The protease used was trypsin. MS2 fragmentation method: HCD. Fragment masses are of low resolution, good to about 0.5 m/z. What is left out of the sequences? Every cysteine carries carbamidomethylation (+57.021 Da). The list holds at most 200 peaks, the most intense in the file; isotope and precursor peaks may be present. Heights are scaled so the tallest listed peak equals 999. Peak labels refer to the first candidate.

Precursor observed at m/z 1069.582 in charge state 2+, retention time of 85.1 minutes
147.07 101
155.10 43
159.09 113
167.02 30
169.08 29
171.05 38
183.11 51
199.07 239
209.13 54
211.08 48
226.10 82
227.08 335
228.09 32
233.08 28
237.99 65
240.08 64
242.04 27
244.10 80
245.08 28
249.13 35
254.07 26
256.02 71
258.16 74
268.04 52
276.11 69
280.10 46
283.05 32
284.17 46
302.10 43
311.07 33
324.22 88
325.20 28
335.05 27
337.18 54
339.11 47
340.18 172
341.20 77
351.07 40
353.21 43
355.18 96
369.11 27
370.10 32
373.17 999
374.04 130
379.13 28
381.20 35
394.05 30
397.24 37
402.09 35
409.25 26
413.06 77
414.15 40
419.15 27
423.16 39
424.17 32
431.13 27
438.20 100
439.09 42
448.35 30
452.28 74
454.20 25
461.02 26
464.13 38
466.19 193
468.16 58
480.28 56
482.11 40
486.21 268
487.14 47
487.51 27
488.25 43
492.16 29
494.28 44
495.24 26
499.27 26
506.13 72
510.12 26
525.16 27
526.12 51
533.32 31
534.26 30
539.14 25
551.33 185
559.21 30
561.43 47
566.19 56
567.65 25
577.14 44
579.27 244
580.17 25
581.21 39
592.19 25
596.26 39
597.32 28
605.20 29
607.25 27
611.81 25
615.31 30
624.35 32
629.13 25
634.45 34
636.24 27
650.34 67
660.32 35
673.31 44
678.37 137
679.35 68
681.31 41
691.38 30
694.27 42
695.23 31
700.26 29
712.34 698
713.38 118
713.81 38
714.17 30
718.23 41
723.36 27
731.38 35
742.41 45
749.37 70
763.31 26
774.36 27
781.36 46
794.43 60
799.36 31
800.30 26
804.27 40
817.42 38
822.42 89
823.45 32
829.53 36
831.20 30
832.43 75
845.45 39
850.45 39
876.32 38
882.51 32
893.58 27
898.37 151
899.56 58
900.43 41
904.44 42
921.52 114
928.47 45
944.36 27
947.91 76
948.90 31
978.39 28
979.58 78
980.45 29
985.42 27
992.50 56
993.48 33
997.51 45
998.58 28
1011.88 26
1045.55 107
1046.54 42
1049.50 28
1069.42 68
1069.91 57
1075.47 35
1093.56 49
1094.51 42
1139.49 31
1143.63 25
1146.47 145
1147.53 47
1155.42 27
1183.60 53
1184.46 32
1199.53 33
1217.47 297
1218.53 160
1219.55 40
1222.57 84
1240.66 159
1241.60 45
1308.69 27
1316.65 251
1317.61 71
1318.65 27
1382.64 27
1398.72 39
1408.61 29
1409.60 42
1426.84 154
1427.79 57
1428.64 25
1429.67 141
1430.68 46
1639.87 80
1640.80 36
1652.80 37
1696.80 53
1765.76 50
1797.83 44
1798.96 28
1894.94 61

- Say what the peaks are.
  147.07 → y1 +K
276.11 → y2 +E
373.17 → y3 +P
486.21 → y4 +L
615.31 → y5 +E
712.34 → y6 +P
898.37 → y7 +W
1045.55 → y8 +F
1146.47 → y9 +T
1217.47 → y10 +A
1316.65 → y11 +V
1429.67 → y12 +L
1639.87 → y14 +PL
1696.80 → y15 +G
1894.94 → y17 +PT
244.10 → b2 +DK
499.27 → b5 +PTG
596.26 → b6 +P
822.42 → b8 +LL
921.52 → b9 +V
992.50 → b10 +A
1093.56 → b11 +T
1240.66 → b12 +F
1426.84 → b13 +W
1652.80 → b15 +PE
355.18 → y3-H2O
1199.53 → y10-H2O
226.10 → b2-H2O
227.08 → b2-NH3
324.22 → b3-NH3
482.11 → b5-NH3
579.27 → b6-NH3
691.38 → b7-H2O
904.44 → b9-NH3
1222.57 → b12-H2O
681.31 → a7
794.43 → a8
159.09 → immonium W
374.04 → y3 13C
487.14 → y4 13C
580.17 → b6-NH3 13C
713.38 → y6 13C
823.45 → b8 13C
993.48 → b10 13C
1046.54 → y8 13C
1094.51 → b11 13C
1147.53 → y9 13C
1218.53 → y10 13C
1241.60 → b12 13C
1317.61 → y11 13C
1427.79 → b13 13C
1430.68 → y12 13C
1640.80 → y14 13C

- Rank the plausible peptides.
  #1 DKPTGPLLVATFWPELPEK | 99%

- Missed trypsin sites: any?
  The peptide contains none.

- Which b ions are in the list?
  b2, b5, b6, b8, b9, b10, b11, b12, b13 and b15.

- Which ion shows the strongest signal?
  That peak, m/z 373.17, is y3: the last 3 residues (PEK), charge 1+.

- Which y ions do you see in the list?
  y1, y2, y3, y4, y5, y6, y7, y8, y9, y10, y11, y12, y14, y15 and y17.